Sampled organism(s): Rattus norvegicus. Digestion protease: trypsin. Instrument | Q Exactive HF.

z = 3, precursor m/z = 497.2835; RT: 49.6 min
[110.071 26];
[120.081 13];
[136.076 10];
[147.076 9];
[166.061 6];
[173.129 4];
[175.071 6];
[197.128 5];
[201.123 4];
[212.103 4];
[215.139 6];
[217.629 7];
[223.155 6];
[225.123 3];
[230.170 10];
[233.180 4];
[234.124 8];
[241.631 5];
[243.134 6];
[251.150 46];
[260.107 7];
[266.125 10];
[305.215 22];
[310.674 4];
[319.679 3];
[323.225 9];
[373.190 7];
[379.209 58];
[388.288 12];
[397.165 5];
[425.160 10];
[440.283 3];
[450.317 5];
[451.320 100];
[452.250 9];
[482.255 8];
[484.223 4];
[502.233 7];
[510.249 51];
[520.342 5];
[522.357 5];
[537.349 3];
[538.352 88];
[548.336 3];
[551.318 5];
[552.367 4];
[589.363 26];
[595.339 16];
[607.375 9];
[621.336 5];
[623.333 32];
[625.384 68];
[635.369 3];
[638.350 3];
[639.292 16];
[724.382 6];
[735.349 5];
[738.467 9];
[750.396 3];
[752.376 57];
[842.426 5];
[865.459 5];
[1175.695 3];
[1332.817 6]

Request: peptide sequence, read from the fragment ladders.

For precursor m/z 497.2835 and charge 3+: neutral mass 1488.829 Da.

Reading the y ions from the C-terminus, with water plus a proton (19.018) as the start:
y1 451.320: +432.302 = K(+304.21)
y2 538.352: +87.032 = S
y3 625.384: +87.032 = S
y4 738.467: +113.083 = L/I
From the end of the y ladder to the whole peptide (MH+): 751.37 = unidentified residues

Series: b; read from: N-terminus; start: a proton (1.007):
b2 251.150: +250.143 = a gap that may be H + L/I (this step gives no order)
b3 379.209: +128.059 = Q
b4 510.249: +131.040 = M
b5 623.333: +113.084 = L/I
b6 752.376: +129.043 = E
b7 865.459: +113.083 = L/I
What remains between the final b ion and the whole peptide (MH+, less water)? 606.37 = unidentified residues

What the steps support is [gap 250.143]QMLELSSK[+304.2071]; they leave the rest open. Any L could be I.

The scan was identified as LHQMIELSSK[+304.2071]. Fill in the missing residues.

250.143 Da is LH, whose residues add up to 250.143.
The peptide's calculated mass is 1488.829 Da.

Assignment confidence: very strong
Assignments: 451.32 is y1, 538.35 is y2, 625.38 is y3, 738.47 is y4, 251.15 is b2, 379.21 is b3, 510.25 is b4, 623.33 is b5, 752.38 is b6, 865.46 is b7, 520.34 is y2-H2O, 607.38 is y3-H2O, 735.35 is b6-NH3, 223.16 is a2, 482.26 is a4, 595.34 is a5, 724.38 is a6, 147.08 is internal SS-CO, 173.13 is internal LS-CO, 175.07 is internal SS, 201.12 is internal LS, 215.14 is internal IE-CO, 225.12 is internal IE-H2O, 243.13 is internal IE, 260.11 is internal QM, 266.13 is internal HQ, 373.19 is internal QMI, 397.17 is internal HQM, 502.23 is internal QMIE, 110.07 is immonium H, 305.22 is whole tag